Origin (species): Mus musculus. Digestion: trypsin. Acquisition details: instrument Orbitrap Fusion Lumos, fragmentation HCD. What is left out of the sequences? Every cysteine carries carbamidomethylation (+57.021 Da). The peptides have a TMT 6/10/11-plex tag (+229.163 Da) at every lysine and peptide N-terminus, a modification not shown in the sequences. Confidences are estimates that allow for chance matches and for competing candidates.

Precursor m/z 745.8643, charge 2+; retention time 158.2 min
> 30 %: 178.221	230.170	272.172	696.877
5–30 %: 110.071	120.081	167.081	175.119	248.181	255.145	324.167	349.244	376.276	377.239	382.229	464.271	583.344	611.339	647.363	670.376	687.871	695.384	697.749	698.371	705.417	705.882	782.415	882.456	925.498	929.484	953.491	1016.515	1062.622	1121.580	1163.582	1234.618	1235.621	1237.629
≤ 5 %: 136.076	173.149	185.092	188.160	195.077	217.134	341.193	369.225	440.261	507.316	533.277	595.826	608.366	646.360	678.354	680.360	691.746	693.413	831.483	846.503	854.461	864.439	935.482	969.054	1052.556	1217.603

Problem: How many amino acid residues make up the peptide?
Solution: It contains 11 residues.

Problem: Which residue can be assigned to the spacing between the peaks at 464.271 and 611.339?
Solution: A residue mass of 147.068, that of phenylalanine (F), matches the observed gap of 147.068.

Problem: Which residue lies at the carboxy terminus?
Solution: Arginine, symbol R.

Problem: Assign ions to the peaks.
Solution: 175.119 y1, 272.172 y2, 377.239 b1, 464.271 b2, 611.339 b3, 698.371 b4, 882.456 b6, 953.491 b7, 1052.556 b8, 255.145 y2-NH3, 341.193 y3-H3PO4, 440.261 y4-H3PO4, 695.384 y7-H3PO4, 782.415 y8-H3PO4, 929.484 y9-H3PO4, 1016.515 y10-H3PO4, 680.360 b4-H2O, 864.439 b6-H2O, 935.482 b7-H2O, 1121.580 b9-H3PO4, 349.244 a1, 583.344 a3, 670.376 a4, 854.461 a6, 925.498 a7, 696.877 precursor-H3PO4++, 167.081 int(SP-H2O), 185.092 int(SP), 120.081 immonium F, 230.170 tag ion

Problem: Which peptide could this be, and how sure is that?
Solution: FSFSPSAVS[+79.9663]PR (confidence 0.99)

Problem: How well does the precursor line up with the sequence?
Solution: theoretical_mz=745.8657; error=-1.9 ppm.

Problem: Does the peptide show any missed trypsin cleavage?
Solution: The peptide contains none.